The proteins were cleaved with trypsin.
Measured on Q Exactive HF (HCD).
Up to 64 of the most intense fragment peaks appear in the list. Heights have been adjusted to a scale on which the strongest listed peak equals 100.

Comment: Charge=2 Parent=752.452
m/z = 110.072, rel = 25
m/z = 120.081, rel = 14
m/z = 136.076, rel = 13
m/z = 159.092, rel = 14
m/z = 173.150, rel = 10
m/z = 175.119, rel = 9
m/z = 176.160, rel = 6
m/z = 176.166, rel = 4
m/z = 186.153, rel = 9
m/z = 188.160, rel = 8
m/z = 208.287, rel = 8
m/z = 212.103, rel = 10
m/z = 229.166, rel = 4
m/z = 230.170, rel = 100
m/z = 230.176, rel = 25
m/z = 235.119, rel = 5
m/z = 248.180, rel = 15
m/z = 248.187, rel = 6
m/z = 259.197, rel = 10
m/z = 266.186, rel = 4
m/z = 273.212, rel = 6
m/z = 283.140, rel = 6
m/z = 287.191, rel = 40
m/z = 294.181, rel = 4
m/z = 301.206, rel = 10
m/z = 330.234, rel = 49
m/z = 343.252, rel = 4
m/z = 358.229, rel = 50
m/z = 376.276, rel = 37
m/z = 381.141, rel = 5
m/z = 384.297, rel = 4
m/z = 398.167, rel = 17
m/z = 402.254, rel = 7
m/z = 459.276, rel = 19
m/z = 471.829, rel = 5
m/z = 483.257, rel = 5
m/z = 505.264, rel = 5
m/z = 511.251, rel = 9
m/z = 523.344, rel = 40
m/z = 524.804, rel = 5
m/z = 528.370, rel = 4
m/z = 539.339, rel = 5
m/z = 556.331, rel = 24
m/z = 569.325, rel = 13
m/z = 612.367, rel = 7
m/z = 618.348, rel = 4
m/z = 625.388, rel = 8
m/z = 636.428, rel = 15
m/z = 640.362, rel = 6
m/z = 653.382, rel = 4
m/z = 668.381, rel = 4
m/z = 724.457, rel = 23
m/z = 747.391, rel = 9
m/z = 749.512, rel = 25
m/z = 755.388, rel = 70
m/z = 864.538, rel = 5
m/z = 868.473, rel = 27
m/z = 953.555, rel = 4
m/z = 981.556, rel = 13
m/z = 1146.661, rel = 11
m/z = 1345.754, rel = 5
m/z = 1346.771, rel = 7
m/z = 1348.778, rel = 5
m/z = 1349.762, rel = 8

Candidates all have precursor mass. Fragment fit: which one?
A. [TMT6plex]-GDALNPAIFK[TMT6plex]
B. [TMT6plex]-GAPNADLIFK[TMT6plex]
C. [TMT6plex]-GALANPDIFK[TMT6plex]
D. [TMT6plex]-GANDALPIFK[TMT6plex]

The peptide is [TMT6plex]-GAPNADLIFK[TMT6plex] (B).

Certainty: 0.99
Interpreted peaks: immonium F 120.081, int PN 212.103, whole tag 230.170, a1+ 259.197, int APN 283.140, b1+ 287.191, a2+ 330.234, b2+ 358.229, y1+ 376.276, int PNAD 398.167, int PNADL 511.251, y2+ 523.344, b4+ 569.325, a5+ 612.367, y3+ 636.428, b5+ 640.362, y4+ 749.512, b6+ 755.388, y5+ 864.538, b7+ 868.473, b8+ 981.556